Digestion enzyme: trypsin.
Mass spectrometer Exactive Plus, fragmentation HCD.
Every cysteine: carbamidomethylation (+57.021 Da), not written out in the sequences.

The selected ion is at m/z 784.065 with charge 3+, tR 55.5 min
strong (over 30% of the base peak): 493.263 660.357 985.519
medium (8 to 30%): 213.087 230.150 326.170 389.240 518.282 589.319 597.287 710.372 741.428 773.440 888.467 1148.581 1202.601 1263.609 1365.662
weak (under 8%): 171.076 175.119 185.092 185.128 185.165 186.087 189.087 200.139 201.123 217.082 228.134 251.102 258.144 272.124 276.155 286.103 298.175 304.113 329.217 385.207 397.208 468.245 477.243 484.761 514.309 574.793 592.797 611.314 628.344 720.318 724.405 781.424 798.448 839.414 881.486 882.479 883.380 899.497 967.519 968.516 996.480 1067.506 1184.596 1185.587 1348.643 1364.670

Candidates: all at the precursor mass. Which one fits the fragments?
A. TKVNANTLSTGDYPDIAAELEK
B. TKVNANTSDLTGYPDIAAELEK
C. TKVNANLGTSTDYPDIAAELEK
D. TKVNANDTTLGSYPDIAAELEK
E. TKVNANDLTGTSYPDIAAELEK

The answer is C.

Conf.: firm
Labelled peaks: 171.076 int(TS-H2O) | 185.092 int(PD-CO) | 185.128 int(IA) | 186.087 int(NA) | 189.087 int(TS) | 200.139 int(NL-CO) | 213.087 int(PD) | 217.082 int(TD) | 228.134 int(NL) | 230.150 b2 | 258.144 y2-H2O | 272.124 int(AAE) | 276.155 y2 | 286.103 int(STD-H2O) | 304.113 int(STD) | 326.170 int(PDI) | 329.217 b3 | 385.207 int(IAAE) | 389.240 y3 | 397.208 int(PDIA) | 468.245 int(PDIAA) | 484.761 b10-H2O++ | 493.263 y9++ | 518.282 y4 | 574.793 y10++ | 589.319 y5 | 592.797 b12-H2O++ | 597.287 int(PDIAAE) | 611.314 b6-NH3 | 628.344 b6 | 660.357 y6 | 724.405 b7-NH3 | 741.428 b7 | 773.440 y7 | 781.424 b8-NH3 | 798.448 b8 | 881.486 b9-H2O | 888.467 y8 | 899.497 b9 | 968.516 b10-H2O | 985.519 y9 | 1148.581 y10 | 1184.596 b12-H2O | 1202.601 b12 | 1263.609 y11 | 1348.643 b13-NH3 | 1364.670 y12 | 1365.662 b13